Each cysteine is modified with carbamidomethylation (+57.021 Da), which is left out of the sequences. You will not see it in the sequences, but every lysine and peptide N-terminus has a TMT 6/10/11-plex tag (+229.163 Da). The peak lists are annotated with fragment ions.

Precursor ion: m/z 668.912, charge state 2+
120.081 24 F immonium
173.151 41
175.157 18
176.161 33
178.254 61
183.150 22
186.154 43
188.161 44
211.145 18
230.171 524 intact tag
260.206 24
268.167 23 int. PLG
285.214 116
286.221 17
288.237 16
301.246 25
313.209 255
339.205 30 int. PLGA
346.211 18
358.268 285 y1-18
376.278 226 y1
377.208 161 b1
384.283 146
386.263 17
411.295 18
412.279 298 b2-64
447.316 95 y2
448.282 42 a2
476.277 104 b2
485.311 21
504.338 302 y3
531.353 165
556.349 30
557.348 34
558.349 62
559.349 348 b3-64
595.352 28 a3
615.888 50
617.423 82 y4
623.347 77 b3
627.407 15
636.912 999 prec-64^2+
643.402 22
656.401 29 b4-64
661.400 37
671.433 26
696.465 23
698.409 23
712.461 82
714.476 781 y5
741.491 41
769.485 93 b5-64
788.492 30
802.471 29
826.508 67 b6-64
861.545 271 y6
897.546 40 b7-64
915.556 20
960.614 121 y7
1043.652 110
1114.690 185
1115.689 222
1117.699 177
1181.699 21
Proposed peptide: M[+15.9949]VFPLGAK
Reliability: near certain
Mods: oxidation on M1
Calculated monoisotopic mass: 1335.7990 Da
Bonds covered: 7 of 7
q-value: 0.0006
Source protein: Proton-translocating NADH-quinone oxidoreductase, chain M (Dhaf_3742, B8FRJ8)
Residues: 284-291
Taxon: Desulfitobacterium hafniense
Peptide ends: one end was not made by the enzyme

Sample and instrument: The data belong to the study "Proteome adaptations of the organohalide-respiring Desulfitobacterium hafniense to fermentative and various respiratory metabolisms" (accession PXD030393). Origin (species): Desulfitobacterium hafniense DCB-2. Experimental condition: strain: DCB-2; material: cells; extract: OFF-Gel peptide fraction; fraction: 12. Cleaved with trypsin. Measured on Orbitrap Fusion Lumos (HCD).